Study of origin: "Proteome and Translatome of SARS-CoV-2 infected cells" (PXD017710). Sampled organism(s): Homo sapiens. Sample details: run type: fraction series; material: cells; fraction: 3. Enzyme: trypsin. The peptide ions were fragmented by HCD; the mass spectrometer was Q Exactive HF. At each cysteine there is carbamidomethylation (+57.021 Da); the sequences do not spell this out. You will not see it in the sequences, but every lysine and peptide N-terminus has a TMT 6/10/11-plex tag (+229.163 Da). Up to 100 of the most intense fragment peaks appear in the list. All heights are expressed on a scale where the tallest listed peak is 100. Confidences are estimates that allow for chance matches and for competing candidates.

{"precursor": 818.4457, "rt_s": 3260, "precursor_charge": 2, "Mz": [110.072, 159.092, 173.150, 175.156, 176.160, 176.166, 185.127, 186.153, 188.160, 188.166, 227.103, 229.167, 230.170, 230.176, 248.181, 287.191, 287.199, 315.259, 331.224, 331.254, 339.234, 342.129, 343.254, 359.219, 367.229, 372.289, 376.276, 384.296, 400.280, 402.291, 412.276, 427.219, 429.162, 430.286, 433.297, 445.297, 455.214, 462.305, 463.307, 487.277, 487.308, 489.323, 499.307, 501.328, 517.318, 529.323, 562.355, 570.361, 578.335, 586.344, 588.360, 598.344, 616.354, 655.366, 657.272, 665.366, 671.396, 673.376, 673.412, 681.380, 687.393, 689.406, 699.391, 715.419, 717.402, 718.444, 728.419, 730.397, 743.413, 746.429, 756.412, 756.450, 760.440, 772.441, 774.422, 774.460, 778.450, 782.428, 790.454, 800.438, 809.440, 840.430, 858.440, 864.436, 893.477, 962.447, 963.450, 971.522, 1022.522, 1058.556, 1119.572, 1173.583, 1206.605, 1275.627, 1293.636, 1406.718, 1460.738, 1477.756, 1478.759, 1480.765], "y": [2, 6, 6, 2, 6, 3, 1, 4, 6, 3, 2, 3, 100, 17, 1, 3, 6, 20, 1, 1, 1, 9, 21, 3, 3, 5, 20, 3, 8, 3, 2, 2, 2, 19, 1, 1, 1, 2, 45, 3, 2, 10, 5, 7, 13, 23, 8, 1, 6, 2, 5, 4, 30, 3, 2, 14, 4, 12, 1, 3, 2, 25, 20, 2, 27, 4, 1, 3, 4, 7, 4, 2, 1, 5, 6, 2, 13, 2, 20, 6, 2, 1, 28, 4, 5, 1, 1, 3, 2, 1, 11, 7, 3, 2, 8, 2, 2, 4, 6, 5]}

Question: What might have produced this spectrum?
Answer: ISSPEDISDSK (very strong, 99%)

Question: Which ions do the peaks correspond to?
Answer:
- 230.170: intact tag
- 315.259: a1
- 342.129: internal-PED
- 343.254: b1
- 376.276: y1
- 402.291: a2
- 412.276: b2-H2O
- 429.162: internal-SPED
- 430.286: b2
- 445.297: y2-H2O
- 455.214: internal-PEDI
- 463.307: y2
- 489.323: a3
- 499.307: b3-H2O
- 517.318: b3
- 578.335: y3
- 657.272: internal-PEDISD
- 665.366: y4
- 715.419: a5
- 743.413: b5
- 760.440: y5-H2O
- 778.450: y5
- 809.440: p-H2O++
- 840.430: b6-H2O
- 858.440: b6
- 893.477: y6
- 971.522: b7
- 1022.522: y7
- 1058.556: b8
- 1119.572: y8
- 1173.583: b9
- 1206.605: y9
- 1275.627: y10-H2O
- 1293.636: y10